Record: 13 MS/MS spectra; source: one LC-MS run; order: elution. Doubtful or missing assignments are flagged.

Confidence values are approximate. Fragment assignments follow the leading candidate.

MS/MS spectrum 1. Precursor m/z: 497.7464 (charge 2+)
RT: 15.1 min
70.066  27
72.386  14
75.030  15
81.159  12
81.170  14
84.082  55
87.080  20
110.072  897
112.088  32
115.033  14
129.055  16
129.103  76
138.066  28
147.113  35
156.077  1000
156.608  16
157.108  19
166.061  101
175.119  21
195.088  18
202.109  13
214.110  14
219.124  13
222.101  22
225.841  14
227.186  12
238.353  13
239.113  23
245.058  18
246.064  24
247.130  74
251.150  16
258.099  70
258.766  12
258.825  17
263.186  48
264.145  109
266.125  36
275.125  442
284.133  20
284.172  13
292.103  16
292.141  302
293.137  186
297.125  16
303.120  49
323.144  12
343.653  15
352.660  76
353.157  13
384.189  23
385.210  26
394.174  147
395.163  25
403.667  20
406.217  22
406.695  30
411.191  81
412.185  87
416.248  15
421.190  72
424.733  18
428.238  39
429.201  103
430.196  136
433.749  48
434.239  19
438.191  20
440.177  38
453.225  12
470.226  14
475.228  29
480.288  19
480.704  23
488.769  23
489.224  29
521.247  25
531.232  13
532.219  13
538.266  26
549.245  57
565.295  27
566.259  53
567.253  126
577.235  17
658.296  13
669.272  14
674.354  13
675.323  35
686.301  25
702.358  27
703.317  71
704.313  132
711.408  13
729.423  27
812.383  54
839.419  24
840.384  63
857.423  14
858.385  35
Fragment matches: no assignments
Peptide: unassigned

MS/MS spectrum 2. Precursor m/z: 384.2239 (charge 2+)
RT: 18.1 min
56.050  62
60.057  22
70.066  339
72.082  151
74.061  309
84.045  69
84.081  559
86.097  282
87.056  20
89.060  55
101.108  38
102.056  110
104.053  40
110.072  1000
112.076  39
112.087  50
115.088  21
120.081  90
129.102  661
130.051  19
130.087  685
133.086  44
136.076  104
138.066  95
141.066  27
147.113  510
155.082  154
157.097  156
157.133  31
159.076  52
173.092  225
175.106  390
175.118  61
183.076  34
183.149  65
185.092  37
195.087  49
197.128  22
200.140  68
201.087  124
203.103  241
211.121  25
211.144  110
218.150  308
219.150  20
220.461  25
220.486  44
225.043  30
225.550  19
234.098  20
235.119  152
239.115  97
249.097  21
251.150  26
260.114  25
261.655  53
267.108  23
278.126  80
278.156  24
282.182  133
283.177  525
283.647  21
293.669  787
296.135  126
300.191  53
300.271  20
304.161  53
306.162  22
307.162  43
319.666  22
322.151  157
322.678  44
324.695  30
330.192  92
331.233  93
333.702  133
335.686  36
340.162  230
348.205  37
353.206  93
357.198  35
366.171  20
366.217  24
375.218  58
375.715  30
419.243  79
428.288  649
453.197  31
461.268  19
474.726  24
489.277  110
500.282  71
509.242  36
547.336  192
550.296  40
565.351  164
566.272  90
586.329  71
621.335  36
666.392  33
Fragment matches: no assignments
Peptide: no reliable match

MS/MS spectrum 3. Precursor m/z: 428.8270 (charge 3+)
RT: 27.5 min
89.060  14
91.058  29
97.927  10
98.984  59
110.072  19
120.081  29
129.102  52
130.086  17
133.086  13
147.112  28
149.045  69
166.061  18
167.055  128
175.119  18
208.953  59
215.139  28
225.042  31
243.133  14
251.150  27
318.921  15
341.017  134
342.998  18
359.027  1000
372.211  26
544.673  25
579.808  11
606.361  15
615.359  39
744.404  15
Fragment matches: no assignments
Peptide: no peptide assigned

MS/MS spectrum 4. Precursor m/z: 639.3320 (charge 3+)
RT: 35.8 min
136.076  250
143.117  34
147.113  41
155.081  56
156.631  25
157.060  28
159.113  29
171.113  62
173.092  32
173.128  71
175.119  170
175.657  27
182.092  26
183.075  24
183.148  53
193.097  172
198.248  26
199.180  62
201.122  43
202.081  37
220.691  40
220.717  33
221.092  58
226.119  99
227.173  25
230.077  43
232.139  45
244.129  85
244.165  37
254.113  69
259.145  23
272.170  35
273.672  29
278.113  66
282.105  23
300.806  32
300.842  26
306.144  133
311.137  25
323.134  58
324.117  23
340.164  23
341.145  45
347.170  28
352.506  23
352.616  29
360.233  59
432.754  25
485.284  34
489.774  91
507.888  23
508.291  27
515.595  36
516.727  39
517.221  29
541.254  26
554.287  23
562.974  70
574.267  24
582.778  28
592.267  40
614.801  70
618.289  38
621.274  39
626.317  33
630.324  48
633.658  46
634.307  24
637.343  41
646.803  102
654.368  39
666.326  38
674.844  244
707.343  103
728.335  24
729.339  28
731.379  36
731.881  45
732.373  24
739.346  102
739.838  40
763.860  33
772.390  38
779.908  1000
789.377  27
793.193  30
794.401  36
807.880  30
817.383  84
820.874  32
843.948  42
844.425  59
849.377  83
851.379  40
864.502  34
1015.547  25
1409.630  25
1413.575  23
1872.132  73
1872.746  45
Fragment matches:
- 175.119: y1
- 626.317: y11^2+
- 674.844: y12^2+
- 731.379: y13^2+
- 779.908: y14^2+
- 843.948: y15^2+
- 562.974: y15^3+
- 230.077: b2
- 732.373: b14^2+
- 666.326: y12-17^2+
- 340.164: b3-18
- 341.145: b3-17
- 202.081: a2
- 633.658: prec-17^3+
- 226.119: int(ATA-18)
- 244.129: int(ATA)
- 731.881: y13^2+ iso1
Peptide: NDKPLPSATARPNTFMR - strong, 90%

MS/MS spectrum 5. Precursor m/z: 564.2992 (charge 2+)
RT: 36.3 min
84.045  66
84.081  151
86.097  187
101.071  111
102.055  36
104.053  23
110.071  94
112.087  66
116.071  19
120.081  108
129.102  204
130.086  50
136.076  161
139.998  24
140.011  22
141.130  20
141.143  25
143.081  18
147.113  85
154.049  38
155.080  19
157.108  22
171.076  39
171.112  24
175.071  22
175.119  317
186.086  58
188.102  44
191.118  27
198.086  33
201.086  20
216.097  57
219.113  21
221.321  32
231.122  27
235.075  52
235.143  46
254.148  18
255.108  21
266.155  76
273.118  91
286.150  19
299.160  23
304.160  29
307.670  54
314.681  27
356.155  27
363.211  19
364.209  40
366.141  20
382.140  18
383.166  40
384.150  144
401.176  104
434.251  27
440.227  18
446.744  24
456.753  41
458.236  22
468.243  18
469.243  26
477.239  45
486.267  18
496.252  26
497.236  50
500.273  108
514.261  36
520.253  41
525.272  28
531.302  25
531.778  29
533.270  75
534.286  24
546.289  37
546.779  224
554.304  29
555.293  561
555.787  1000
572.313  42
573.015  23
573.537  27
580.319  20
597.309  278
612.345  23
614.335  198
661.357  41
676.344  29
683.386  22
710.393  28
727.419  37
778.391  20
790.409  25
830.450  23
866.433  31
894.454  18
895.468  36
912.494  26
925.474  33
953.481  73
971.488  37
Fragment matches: no assignments
Peptide: no confident match

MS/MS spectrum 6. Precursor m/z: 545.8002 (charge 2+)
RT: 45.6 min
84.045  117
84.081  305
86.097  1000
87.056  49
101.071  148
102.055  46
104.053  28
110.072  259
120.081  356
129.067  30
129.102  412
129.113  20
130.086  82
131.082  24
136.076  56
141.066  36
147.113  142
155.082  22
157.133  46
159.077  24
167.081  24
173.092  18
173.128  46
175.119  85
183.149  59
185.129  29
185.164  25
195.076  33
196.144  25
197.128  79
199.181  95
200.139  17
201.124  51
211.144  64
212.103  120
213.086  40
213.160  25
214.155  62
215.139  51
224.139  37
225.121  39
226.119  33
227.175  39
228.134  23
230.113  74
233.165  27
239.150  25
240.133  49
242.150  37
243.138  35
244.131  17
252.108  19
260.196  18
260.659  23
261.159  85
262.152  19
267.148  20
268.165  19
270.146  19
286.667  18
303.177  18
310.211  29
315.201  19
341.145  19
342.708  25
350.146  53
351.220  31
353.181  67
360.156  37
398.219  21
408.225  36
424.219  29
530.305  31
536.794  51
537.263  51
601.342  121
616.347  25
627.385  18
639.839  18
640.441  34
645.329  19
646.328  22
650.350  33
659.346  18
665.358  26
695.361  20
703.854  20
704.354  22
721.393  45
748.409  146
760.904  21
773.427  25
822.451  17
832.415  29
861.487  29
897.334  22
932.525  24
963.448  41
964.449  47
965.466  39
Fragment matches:
- 147.113: y1
- 261.159: y2
- 408.225: y3
- 537.263: y4
- 650.350: y5
- 721.393: y6
- 242.150: b2
- 129.102: y1-18
- 130.086: y1-17
- 244.131: y2-17
- 704.354: y6-17
- 832.415: y7-17
- 224.139: b2-18
- 225.121: b2-17
- 353.181: b3-17
- 424.219: b4-17
- 665.358: b6-18
- 101.071: a1
- 214.155: a2
- 536.794: prec-18^2+
- 84.045: E-18 immonium
- 84.081: K-17 immonium
- 86.097: L/I immonium
- 87.056: N immonium
- 102.055: E immonium
- 120.081: F immonium
Peptide: QLQAIEFNK - strong, 90%

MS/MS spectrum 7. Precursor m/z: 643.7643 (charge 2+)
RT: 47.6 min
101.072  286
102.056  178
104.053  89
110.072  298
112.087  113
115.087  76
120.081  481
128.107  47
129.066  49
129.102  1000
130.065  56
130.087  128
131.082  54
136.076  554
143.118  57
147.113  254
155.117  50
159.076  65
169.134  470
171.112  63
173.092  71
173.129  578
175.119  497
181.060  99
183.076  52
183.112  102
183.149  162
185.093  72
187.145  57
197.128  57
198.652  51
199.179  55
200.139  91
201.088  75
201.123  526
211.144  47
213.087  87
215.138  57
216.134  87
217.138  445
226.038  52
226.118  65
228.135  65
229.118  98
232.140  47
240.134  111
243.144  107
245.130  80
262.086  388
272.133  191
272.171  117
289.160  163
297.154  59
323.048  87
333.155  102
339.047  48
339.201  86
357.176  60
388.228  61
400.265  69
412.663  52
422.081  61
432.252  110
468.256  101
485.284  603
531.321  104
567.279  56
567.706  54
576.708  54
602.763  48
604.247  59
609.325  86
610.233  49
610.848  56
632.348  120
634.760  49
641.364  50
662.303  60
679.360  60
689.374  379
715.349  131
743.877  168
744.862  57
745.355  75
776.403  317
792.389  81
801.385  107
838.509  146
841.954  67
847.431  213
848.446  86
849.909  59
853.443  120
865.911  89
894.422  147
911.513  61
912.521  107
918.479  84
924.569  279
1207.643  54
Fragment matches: no assignments
Peptide: unidentified

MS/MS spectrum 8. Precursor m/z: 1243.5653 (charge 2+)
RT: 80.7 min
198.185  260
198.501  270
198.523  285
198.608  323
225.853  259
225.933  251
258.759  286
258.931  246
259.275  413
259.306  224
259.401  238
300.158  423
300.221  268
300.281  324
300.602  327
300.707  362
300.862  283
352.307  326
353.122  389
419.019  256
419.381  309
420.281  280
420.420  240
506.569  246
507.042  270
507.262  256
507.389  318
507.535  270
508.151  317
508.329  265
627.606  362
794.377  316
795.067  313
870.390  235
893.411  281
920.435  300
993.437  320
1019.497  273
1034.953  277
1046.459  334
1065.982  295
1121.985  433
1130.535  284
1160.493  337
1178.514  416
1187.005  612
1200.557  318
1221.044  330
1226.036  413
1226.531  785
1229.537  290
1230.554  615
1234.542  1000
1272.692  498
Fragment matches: no assignments
Peptide: no reliable match

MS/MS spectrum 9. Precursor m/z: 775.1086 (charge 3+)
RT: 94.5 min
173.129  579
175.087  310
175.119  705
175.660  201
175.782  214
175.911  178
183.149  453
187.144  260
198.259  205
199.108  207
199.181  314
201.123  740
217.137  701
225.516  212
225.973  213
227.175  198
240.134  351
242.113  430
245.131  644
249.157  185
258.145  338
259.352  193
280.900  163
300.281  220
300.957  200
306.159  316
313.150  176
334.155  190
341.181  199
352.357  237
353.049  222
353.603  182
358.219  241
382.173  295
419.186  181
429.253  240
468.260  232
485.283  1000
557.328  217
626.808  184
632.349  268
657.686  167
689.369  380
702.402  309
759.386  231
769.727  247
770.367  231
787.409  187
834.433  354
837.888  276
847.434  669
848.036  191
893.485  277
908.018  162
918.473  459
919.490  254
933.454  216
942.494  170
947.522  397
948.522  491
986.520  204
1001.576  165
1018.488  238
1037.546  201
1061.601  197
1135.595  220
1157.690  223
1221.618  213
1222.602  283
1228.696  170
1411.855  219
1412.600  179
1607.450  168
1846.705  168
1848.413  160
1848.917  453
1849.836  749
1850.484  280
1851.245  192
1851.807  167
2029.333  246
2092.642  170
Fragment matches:
- 557.328: y5
- 834.433: y7
- 947.522: y8
- 245.131: b2
- 358.219: b3
- 429.253: b4
- 893.485: b8
- 632.349: b11^2+
- 258.145: y2-18
- 217.137: a2
Peptide: MLLAHVDLIEKLLNYAPLEK - strong, 90%

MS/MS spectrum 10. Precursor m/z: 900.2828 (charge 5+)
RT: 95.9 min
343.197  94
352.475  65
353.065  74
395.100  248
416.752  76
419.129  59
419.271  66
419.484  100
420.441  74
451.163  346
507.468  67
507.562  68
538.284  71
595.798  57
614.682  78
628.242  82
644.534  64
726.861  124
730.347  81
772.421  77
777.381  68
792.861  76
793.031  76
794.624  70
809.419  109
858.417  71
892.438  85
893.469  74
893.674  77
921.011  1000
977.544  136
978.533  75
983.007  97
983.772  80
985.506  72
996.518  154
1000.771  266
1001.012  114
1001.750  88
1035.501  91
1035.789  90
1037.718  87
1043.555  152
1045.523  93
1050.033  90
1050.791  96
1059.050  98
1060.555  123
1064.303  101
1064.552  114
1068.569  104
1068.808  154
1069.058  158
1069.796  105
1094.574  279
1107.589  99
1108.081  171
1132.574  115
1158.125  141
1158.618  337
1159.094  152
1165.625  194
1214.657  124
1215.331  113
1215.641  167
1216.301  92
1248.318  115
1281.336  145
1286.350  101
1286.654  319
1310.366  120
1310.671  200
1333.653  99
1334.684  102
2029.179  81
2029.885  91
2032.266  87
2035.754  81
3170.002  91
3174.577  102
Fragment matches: no assignments
Peptide: none found

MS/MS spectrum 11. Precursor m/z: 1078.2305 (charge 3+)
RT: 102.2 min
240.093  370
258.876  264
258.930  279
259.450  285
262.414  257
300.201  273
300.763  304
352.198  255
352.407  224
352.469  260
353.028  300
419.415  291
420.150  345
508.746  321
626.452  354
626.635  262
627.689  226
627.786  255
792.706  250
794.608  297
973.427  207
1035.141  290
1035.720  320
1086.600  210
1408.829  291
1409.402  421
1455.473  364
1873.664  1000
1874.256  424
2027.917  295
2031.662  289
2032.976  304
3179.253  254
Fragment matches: no assignments
Peptide: no confident match

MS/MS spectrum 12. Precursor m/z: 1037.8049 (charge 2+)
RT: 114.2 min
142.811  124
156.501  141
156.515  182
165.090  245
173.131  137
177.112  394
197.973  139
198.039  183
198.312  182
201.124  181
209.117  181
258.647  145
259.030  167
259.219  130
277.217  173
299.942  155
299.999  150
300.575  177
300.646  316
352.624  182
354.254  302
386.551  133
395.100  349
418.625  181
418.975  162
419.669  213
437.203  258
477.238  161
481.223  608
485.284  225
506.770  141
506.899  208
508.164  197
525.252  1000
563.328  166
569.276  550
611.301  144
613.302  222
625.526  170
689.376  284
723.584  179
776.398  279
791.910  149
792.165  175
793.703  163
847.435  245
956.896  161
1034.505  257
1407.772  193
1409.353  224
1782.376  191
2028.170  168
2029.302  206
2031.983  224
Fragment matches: no assignments
Peptide: unknown

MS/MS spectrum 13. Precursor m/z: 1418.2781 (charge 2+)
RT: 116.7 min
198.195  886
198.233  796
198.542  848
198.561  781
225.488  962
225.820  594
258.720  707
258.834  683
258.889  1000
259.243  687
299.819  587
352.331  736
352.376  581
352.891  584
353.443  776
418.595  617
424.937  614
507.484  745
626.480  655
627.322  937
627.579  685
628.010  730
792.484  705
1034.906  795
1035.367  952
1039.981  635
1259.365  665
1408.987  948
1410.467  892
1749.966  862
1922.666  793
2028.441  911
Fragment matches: no assignments
Peptide: no reliable match

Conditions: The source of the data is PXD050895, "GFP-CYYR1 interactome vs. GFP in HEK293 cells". Source organism: Homo sapiens. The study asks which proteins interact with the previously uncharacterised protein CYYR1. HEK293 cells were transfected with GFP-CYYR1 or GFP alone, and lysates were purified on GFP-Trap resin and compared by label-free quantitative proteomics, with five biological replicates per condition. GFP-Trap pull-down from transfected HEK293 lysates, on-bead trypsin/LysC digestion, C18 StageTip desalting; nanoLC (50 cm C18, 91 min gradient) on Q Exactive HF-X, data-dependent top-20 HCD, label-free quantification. Peptides were produced with trypsin as the protease. Run on Q Exactive HF-X, fragmented with HCD.